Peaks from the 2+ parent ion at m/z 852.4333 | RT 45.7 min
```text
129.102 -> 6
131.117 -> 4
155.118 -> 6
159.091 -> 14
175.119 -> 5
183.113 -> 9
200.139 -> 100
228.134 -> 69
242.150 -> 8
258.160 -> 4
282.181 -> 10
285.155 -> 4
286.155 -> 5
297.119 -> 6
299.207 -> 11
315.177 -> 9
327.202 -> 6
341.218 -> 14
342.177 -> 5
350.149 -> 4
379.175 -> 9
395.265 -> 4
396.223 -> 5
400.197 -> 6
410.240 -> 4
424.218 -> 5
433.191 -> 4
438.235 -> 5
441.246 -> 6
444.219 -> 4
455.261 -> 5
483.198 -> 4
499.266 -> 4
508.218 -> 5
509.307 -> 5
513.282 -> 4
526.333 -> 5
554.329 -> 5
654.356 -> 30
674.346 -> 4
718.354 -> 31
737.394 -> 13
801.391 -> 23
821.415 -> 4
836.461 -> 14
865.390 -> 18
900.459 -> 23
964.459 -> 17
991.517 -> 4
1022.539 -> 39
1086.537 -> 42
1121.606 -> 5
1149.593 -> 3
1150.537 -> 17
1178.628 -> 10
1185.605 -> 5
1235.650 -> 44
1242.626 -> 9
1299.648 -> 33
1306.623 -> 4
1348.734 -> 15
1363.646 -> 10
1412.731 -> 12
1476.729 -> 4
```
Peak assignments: W immonium (159.09), y1 (175.12), a2 (200.14), b2 (228.13), int VW-28 (258.16), int VW (286.16), y3-64 (315.18), int IGGV (327.20), b3 (341.22), y3 (379.18), int GGVW (400.20), int WVM(+15.99) (433.19), b5-17 (438.24), y4-64 (444.22), b5 (455.26), y4 (508.22), a6 (526.33), b6 (554.33), y6-64 (654.36), y6 (718.35), y7-64 (801.39), y7 (865.39), y8-64 (900.46), y8 (964.46), y9-64 (1086.54), y9 (1150.54), b11-18 (1178.63), y10-64 (1185.61), y11-64 (1242.63), y12-64 (1299.65), y11 (1306.62), y12 (1363.65), y13-64 (1412.73), y13 (1476.73)
Likeliest peptide: NIIGGVWVM(+15.99)PIEGM(+15.99)R (99%)
Modifications: oxidation on M9 and oxidation on M14
Calculated mass: 1702.8535 Da
Bonds covered: 11 of 14

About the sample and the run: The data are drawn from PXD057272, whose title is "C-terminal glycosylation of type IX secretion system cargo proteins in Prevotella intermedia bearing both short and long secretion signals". Sample: Prevotella intermedia ATCC 25611 = DSM 20706. The sample: strain: ATCC 25611; medium: brain-heart infusion and tryptic soy broth with hemin, vitamin K and cysteine; time: 24 h growth. Peptides were generated by digestion with trypsin. The mass spectrometer was Orbitrap Fusion Lumos.